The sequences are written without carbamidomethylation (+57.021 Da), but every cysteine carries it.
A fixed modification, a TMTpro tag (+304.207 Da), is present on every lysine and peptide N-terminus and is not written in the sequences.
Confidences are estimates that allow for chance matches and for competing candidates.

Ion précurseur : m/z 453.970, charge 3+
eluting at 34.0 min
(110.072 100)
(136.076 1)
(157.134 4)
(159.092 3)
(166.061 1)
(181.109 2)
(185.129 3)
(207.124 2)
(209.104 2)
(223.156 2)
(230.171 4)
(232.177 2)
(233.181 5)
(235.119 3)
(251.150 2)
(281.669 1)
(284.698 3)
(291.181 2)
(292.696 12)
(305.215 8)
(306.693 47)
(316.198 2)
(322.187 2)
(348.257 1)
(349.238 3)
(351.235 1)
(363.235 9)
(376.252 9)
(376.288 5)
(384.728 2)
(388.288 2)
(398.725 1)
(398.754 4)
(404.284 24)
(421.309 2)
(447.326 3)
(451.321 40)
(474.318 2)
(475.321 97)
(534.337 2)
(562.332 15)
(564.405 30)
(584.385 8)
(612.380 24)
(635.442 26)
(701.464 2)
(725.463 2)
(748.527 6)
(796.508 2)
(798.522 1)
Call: VAHLALK, 99%
Modified residues: only the fixed ones
Molecular formula: C51[13C]14H112N12[15N]4O14
Calculated mass: 1358.8895 Da
Matched intensity: 84%
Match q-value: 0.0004
Observed mass: 1358.888 Da
Stretches of unproven order: none
Peak annotations:
| m/z | ion |
|---|---|
| 110.072 | imm H |
| 475.321 | b2 |
| 306.693 | b3++ |
| 451.321 | y1 |
| 564.405 | y2 |
| 635.442 | y3 |
| 612.380 | b3 |
| 404.284 | b1 |
| 363.235 | b4++ |
| 584.385 | a3 |
| 305.215 | cleaved tag |
| 748.527 | y4 |
| 376.288 | a1 |
| 157.134 | internal LA-CO |
| 398.754 | b5++ |
| 185.129 | internal LA |
| 447.326 | a2 |
| 223.156 | internal HL-CO |
| 251.150 | internal HL |
| 209.104 | internal AH |
| 322.187 | internal AHL |
| 796.508 | b5 |
| 725.463 | b4 |
| 181.109 | internal AH-CO |

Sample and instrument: The origin of the sample is Homo sapiens. Conditions of this sample: material: cells; health: childhood B cell precursor acute lymphoblastic leukemia; extract: soluble protein after heat treatment; fraction: 56. Protease: trypsin. Setup: Q Exactive HF, HCD.